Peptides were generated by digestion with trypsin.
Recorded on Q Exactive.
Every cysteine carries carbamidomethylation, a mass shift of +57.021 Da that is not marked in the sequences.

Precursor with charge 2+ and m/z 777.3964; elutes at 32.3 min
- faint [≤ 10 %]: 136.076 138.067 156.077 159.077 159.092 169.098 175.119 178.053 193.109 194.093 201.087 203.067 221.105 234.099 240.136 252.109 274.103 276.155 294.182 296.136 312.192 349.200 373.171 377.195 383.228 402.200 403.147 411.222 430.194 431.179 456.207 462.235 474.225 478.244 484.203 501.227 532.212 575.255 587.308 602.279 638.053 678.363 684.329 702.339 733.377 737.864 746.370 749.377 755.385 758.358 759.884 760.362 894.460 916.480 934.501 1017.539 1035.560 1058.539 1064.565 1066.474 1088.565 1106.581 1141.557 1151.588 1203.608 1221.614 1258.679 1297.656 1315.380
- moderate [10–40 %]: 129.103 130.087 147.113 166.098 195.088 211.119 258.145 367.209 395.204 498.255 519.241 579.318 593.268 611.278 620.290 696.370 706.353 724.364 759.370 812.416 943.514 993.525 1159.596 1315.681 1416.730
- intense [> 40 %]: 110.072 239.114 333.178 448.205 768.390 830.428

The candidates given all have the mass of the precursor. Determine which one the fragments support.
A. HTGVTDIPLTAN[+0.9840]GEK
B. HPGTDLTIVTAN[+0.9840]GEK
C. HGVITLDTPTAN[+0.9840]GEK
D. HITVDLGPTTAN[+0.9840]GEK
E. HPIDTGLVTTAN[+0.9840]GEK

A, which is HTGVTDIPLTAN[+0.9840]GEK. Matched b and y ion counts: 21 for A, 11 for B, 12 for C, 11 for D and 11 for E.

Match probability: 99%
Peak assignments: 830.428 [y8], 110.072 [imm H], 239.114 [b2], 768.390 [precursor-H2O^2+], 448.205 [y4], 333.178 [y3], 724.364 [b7], 1315.681 [y13], 611.278 [b6], 620.290 [y6], 943.514 [y9], 706.353 [b7-H2O], 519.241 [y5], 395.204 [b4], 147.113 [y1], 593.268 [b6-H2O], 812.416 [y8-H2O], 1159.596 [y11], 1416.730 [y14], 696.370 [a7], 129.103 [y1-H2O], 498.255 [int(PLTAN[+0.9840])], 258.145 [y2-H2O], 367.209 [a4], 211.119 [a2], 130.087 [y1-NH3], 276.155 [y2], 296.136 [b3], 377.195 [b4-H2O], 1058.539 [y10], 294.182 [int(PLT-H2O)], 1106.581 [b11], 602.279 [y6-H2O], 501.227 [y5-H2O], 1221.614 [b12], 383.228 [int(PLTA)], 1203.608 [b12-H2O], 934.501 [b9], 431.179 [y4-NH3], 1017.539 [b10-H2O], 478.244 [b5-H2O], 312.192 [int(PLT)], 221.105 [b2-H2O], 1297.656 [y13-H2O], 430.194 [y4-H2O], 733.377 [y7], 373.171 [int(GVTD)], 159.077 [int(TG)]